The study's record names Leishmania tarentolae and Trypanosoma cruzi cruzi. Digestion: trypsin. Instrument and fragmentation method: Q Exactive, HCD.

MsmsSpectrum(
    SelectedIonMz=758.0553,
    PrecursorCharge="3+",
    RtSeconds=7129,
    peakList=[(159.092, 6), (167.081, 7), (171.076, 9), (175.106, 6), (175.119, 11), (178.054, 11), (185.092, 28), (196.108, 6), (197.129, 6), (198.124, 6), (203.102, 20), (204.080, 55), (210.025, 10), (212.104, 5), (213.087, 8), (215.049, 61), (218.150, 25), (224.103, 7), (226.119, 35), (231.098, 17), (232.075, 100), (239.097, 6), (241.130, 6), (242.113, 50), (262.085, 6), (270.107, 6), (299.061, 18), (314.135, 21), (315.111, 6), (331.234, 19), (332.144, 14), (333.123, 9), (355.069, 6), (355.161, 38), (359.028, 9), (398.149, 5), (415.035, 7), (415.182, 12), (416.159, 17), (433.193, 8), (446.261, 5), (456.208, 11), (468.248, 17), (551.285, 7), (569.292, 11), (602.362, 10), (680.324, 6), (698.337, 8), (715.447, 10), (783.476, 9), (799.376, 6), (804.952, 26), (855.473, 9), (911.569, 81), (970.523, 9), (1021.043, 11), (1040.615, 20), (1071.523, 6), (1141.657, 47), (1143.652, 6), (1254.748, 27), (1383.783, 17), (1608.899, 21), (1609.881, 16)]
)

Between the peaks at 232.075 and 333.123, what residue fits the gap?
It works out to 101.048, which fits threonine (T) (residue mass 101.048).

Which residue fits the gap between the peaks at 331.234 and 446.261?
The residue matching the gap of 115.027 is aspartate (D), residue mass 115.027.

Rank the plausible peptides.
AC[+57.0215]TTETPQELTEPVLRDLAK
Posterior probability: 0.99

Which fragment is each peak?
internal TT-CO 175.106
internal TT-H2O 185.092
internal PV 197.129
internal PQ-CO 198.124
internal TT 203.102
a2 204.080
internal TE-H2O 213.087
y2 218.150
internal PQ 226.119
internal TE 231.098
b2 232.075
internal C[+57.0215]T 262.085
internal TTE-H2O 314.135
b3-H2O 315.111
y3 331.234
internal TTE 332.144
b3 333.123
internal PQE 355.161
b4-H2O 416.159
internal TTET 433.193
y4 446.261
internal ETPQ 456.208
internal PQEL 468.248
internal PQELT 569.292
y5 602.362
internal PQELTE 698.337
y6 715.447
y14++ 804.952
y15++ 855.473
y8 911.569
y17++ 970.523
y18++ 1021.043
y9 1040.615
y10 1141.657
y11 1254.748
y12 1383.783
y14 1608.899